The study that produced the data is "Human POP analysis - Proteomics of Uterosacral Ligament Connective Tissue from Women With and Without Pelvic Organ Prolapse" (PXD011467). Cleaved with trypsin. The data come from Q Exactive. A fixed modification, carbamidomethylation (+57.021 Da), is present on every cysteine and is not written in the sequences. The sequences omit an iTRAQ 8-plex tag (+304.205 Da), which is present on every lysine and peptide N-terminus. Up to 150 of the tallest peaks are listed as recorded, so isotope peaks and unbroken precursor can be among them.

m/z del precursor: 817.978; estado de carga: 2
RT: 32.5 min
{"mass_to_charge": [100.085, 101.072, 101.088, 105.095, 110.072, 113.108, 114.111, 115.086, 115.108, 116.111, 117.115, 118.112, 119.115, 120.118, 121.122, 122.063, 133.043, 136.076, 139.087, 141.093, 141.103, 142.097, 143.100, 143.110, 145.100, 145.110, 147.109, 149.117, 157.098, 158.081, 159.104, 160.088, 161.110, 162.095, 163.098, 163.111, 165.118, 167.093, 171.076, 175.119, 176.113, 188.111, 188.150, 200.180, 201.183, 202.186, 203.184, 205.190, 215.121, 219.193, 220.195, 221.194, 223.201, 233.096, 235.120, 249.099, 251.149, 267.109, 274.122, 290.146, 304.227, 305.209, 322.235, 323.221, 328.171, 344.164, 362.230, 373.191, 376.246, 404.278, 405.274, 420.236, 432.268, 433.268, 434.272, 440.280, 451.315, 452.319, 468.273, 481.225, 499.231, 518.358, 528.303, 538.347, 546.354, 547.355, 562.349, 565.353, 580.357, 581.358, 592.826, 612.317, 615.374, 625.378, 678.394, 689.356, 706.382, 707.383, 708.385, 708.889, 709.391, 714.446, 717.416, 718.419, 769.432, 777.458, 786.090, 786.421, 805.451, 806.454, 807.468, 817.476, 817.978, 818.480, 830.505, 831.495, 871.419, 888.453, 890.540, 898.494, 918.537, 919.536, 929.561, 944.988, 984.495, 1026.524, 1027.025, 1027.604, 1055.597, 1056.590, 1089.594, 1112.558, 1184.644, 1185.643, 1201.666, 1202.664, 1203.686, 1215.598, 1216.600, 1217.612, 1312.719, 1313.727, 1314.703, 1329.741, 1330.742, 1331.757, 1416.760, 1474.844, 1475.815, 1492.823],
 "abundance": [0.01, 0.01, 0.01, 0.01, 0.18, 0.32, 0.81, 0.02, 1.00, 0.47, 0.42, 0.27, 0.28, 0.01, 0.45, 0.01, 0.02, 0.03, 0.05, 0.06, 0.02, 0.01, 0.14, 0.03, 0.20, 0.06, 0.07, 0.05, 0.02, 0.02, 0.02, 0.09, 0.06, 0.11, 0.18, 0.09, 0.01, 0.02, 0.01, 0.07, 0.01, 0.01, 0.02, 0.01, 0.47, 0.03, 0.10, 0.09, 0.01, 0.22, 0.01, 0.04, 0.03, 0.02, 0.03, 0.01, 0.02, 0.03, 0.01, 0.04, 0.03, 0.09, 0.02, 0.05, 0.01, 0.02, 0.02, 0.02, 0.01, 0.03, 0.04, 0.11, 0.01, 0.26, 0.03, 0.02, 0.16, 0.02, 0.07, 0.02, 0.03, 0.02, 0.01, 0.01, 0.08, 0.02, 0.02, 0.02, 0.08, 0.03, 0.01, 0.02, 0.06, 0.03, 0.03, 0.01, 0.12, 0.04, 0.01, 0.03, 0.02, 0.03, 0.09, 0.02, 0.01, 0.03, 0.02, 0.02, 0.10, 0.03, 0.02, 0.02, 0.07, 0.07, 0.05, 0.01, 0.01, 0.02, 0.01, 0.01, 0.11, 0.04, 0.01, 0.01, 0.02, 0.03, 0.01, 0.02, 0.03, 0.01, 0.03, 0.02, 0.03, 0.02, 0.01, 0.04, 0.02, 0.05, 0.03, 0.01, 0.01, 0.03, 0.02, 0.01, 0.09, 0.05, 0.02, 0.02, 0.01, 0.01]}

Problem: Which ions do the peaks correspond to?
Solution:
y_1: 451.315
y_2: 580.357
y_3: 717.416
y_4: 830.505
y_5: 929.561
y_6: 1089.594
y_7: 1202.664
b_1: 433.268
b_2: 546.354
b_3: 706.382
b_4: 805.451
b_5: 918.537
b_6: 1055.597
b_6++: 528.303
b_7: 1184.644
b_7++: 592.826
y_2-H2O: 562.349
b_3-NH3: 689.356
a_1: 405.274
a_2: 518.358
a_3: 678.394
a_4: 777.458
a_5: 890.540
a_6: 1027.604
precursor++: 817.978
int LCV: 373.191
immonium Q: 101.072
immonium H: 110.072
immonium C(cam): 133.043
tag ion: 305.209
reporter ion: 113.108
reporter ion: 114.111
reporter ion: 115.108
reporter ion: 116.111
reporter ion: 117.115
reporter ion: 118.112
reporter ion: 119.115
reporter ion: 120.118
reporter ion: 121.122
b_1 isotope: 434.272
y_1 isotope: 452.319
b_2 isotope: 547.355
y_2 isotope: 581.358
b_3 isotope: 707.383
b_3 2nd isotope: 708.385
y_3 isotope: 718.419
b_4 isotope: 806.454
precursor++ isotope: 818.480
b_5 isotope: 919.536
b_7 isotope: 1185.643

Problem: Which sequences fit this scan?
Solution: QLCVLHEK 99%

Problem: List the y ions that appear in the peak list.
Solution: y1, y2, y3, y4, y5, y6 and y7.

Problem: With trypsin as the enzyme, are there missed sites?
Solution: Zero missed sites.

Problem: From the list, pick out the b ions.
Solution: b1, b2, b3, b4, b5, b6 and b7.